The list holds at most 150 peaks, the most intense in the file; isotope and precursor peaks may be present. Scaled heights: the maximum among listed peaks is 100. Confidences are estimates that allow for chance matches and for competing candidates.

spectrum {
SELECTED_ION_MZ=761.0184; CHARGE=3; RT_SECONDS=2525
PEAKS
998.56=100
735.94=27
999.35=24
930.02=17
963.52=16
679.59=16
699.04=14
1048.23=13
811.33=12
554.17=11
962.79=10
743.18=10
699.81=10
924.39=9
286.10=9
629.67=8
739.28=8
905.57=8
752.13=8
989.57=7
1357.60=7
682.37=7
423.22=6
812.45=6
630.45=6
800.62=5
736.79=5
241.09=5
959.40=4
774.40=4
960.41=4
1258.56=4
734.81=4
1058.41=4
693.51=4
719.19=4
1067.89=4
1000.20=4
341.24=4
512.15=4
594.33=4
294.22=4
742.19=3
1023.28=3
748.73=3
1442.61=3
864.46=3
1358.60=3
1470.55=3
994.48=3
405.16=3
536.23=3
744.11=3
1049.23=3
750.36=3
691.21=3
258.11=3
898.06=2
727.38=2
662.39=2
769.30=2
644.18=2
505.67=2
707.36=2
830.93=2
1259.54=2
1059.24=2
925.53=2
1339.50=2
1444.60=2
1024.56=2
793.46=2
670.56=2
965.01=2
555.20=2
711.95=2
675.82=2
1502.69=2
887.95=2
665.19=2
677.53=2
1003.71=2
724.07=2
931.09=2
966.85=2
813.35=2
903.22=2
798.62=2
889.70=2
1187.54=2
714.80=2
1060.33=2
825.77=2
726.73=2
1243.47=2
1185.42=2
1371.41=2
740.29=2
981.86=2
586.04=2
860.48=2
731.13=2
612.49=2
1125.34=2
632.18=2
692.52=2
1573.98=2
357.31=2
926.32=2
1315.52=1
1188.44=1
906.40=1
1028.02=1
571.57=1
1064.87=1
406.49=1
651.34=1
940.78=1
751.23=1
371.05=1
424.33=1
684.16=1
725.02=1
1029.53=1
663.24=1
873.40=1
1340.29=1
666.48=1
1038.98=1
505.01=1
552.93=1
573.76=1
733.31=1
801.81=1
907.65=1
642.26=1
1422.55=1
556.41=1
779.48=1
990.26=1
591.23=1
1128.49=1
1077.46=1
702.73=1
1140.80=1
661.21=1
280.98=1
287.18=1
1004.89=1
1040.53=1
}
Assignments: 294.22 y2 +M[Oxidation]K | 423.22 y3 +E | 554.17 y4 +M | 682.37 y5 +Q | 811.33 y6 +E | 924.39 y7 +L | 905.57 y15++ | 962.79 y16++ +D | 998.56 y17++ +A | 1048.23 y18++ +V | 286.10 b3 +DAV | 959.40 b9 | 1058.41 b10 +V | 594.33 b11++ +E | 1258.56 b12 +A | 629.67 b12++ | 1357.60 b13 +V | 679.59 b13++ | 735.94 b14++ +L | 864.46 b16++ +EQ | 930.02 b17++ +M | 994.48 b18++ +E | 405.16 y3-H2O | 536.23 y4-H2O | 258.11 a3 | 424.33 y3 isotope | 555.20 y4 isotope | 812.45 y6 isotope | 925.53 y7 isotope | 1059.24 b10 isotope | 1259.54 b12 isotope | 1358.60 b13 isotope
Best candidate: DAVADC[Carbamidomethyl]DLVVEAVLEQMEM[Oxidation]K
Estimated confidence: near certain
Molecular formula: C94H157N23O36S3 | Calculated mass: 2280.0324 Da | Error: +0.4 ppm | Bond coverage: 14 of 19 | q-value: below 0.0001 | Organism: Eubacterium limosum | Precursor neutral mass: 2280.033 Da | Stretches of unproven order: D1-A2, C6-V9, M19-K20

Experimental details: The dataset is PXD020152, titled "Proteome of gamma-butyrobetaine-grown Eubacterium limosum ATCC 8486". Material from Eubacterium limosum was analysed. Sample details: strain: ATCC 8486; genome: CP019962.1; material: cells; treatment: gamma-butyrobetaine as growth substrate; dose: 50 mM; medium: defined anaerobic low salt medium. Cleaved with trypsin. Mass spectrometer used: Orbitrap Fusion. Fragment tolerance: 0.5 m/z.